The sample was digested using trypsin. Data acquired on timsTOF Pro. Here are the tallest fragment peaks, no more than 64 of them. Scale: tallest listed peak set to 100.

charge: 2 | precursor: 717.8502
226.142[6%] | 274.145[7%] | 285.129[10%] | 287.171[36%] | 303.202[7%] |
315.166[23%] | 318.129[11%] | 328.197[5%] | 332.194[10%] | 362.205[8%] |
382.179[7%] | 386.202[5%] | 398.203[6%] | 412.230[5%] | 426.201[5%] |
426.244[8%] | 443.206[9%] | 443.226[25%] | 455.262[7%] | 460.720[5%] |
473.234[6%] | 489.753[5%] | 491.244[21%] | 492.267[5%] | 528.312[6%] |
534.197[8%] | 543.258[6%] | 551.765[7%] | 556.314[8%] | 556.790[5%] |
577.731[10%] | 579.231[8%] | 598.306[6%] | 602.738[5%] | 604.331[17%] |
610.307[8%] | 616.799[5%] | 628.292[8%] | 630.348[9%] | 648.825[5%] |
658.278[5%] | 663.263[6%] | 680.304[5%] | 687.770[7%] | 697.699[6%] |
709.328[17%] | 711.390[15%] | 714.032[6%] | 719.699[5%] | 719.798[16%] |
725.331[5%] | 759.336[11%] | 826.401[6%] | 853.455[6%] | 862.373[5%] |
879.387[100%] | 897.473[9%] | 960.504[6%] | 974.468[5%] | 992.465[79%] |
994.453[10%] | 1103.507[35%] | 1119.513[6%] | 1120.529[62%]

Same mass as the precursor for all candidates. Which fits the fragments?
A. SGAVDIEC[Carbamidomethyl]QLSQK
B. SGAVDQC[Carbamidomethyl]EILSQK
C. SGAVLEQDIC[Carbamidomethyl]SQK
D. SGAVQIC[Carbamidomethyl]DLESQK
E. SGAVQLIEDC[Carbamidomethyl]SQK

D

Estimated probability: 0.99
Peak assignments:
| m/z | ion |
|---|---|
| 287.17 | a4 |
| 315.17 | b4 |
| 362.21 | y3 |
| 426.20 | b5-NH3 |
| 443.23 | b5 |
| 473.23 | y4-H2O |
| 491.24 | y4 |
| 528.31 | a6 |
| 551.77 | y9-H2O++ |
| 556.31 | b6 |
| 604.33 | y5 |
| 610.31 | y10++ |
| 709.33 | precursor-NH3++ |
| 862.37 | y7-NH3 |
| 879.39 | y7 |
| 974.47 | y8-H2O |
| 992.47 | y8 |
| 1103.51 | y9-NH3 |
| 1120.53 | y9 |